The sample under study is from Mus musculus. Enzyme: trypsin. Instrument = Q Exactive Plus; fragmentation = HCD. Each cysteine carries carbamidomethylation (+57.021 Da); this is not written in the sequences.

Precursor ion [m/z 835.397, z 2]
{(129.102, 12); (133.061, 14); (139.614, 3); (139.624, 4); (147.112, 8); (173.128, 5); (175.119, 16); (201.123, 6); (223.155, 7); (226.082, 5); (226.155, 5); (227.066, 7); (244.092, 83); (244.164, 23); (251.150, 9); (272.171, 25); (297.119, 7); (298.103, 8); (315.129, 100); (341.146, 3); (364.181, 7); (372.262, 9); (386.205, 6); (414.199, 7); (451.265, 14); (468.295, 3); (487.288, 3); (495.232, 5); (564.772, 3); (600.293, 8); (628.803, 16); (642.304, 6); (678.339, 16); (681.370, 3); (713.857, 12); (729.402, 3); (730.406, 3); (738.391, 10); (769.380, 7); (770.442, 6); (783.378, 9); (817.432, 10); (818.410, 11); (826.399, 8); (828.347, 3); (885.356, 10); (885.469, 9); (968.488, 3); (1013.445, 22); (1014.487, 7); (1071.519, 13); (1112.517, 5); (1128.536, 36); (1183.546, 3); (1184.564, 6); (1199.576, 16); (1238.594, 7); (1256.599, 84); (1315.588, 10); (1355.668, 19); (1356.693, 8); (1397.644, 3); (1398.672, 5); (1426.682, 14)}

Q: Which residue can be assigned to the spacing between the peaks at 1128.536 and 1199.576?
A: The gap is 71.040, which matches alanine (A), residue mass 71.037.

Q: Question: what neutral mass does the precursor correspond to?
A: 1668.779 Da, i.e. (m/z − 1.00728) × 2.

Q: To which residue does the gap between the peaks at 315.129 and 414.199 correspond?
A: A residue mass of 99.068, that of valine (V), matches the observed gap of 99.070.

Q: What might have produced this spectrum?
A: {"DQAVGAGGEFGGHDKPK": 0.99}

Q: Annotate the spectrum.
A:
315.129 → b3
1256.599 → y13
244.092 → b2
1128.536 → y11
244.164 → y2
1355.668 → y14
678.339 → y14++
1199.576 → y12
628.803 → y13++
1426.682 → y15
1071.519 → y10
713.857 → y15++
129.102 → y1-H2O
738.391 → y7
885.469 → y8
372.262 → y3
826.399 → prec-H2O++
600.293 → y12++
147.112 → y1
298.103 → b3-NH3
227.066 → b2-NH3
1238.594 → y13-H2O
1014.487 → y9
297.119 → b3-H2O
769.380 → y16-NH3++
414.199 → b4
386.205 → a4
226.082 → b2-H2O
226.155 → y2-H2O
487.288 → y4
564.772 → y11++
681.370 → y6

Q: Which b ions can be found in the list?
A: b2, b3 and b4.